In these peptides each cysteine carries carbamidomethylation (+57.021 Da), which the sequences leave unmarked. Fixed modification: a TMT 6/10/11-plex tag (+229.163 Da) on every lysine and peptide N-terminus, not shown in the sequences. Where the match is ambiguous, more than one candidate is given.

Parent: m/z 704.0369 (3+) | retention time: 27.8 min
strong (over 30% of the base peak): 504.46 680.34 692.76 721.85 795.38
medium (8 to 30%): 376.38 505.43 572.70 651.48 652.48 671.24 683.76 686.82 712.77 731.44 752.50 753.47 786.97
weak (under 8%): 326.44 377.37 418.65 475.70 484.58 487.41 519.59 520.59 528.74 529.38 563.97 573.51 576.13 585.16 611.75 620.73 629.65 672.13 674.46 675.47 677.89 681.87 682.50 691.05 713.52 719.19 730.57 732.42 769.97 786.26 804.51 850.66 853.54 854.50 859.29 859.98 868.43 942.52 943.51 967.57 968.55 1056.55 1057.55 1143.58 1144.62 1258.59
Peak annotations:
* 376.38 = y1
* 504.46 = y2
* 651.48 = y3
* 752.50 = y4
* 853.54 = y5
* 967.57 = y6
* 719.19 = y11++
* 674.46 = b5
* 731.44 = b6
* 942.52 = b8
* 1056.55 = b9
* 1143.58 = b10
* 572.70 = b10++
* 730.57 = b13++
* 487.41 = y2-NH3
* 377.37 = y1 iso1
* 505.43 = y2 iso1
* 652.48 = y3 iso1
* 675.47 = b5 iso1
* 732.42 = b6 iso1
* 943.51 = b8 iso1
Proposed peptides:
1. AGTNTGPNNSNTTFQK: firm, 99%
Modified residues: only the fixed ones; Calculated mass: 2109.0856 Da; Matched intensity: 31%; Backbone bonds with an ion: 10 of 15; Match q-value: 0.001; Taxon: Homo sapiens; Precursor neutral mass: 2109.089 Da; Termini: one end was not made by the enzyme; Order not shown by the fragments: A1-T5, P7-N8

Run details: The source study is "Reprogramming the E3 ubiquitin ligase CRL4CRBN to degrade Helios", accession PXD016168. Organism(s): Homo sapiens. Experimental condition: run type: fraction series; strain: Jurkat; material: cells; health: T-cell acute lymphoblastic leukemia cell line; time: 4 hours; tmt channels: vehicle (DMSO) x3, ALV1 1 µM, ALV2 1 µM; fraction: 3. Proteolytic enzyme: trypsin. The mass spectrometer used was Orbitrap Fusion Lumos, with CID as the fragmentation method. Fragments were measured at unit resolution, so match them within 0.5 m/z.